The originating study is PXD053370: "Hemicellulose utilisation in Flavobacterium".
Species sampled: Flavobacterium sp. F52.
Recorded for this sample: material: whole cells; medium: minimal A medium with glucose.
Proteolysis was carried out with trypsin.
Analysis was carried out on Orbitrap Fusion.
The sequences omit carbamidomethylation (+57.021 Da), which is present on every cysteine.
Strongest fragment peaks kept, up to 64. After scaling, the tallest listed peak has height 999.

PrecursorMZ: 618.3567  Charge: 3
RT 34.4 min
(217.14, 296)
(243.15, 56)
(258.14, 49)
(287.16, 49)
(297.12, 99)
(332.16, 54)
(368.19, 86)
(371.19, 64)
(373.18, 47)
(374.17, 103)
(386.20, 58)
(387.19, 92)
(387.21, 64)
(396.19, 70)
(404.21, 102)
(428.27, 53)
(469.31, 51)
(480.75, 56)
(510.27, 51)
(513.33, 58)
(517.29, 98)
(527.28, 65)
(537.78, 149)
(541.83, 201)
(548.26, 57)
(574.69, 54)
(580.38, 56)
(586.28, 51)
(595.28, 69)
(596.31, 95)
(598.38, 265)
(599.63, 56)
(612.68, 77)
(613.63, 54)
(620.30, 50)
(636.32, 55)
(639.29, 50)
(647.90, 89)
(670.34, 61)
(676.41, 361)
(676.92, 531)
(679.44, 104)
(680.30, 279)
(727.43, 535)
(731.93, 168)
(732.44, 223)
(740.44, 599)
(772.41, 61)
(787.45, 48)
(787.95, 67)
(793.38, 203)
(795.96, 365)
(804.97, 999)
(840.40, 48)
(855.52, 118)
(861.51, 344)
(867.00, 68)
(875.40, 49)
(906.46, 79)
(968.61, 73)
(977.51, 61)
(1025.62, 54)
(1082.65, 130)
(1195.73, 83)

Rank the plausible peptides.
MIEQGVIGGIKPIIQEK
Conf.: 99%

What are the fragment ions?
y3 at 404.21; y4 at 517.29; y6 at 727.43; y7 at 855.52; y7²⁺ at 428.27; y8 at 968.61; y10 at 1082.65; y10²⁺ at 541.83; y11 at 1195.73; y11²⁺ at 598.38; y12²⁺ at 647.90; y13²⁺ at 676.41; y14²⁺ at 740.44; y15²⁺ at 804.97; y16²⁺ at 861.51; b3 at 374.17; y2-H2O at 258.14; y3-H2O at 386.20; y3-NH3 at 387.19; y14-NH3²⁺ at 731.93; y15-H2O²⁺ at 795.96; a2 at 217.14; prec-NH3³⁺ at 612.68; y13²⁺ 13C at 676.92; y14-NH3²⁺ 13C at 732.44

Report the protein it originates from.
AsnC family transcriptional regulator (NU08_0453, A0A444W5M7, Flavobacterium anhuiense), residues 44 to 60 (not unique: other genes encoding it, 1).

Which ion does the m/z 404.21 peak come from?
m/z: 404.21 | Ion: y3 | Description: the last 3 residues (QEK), charge 1+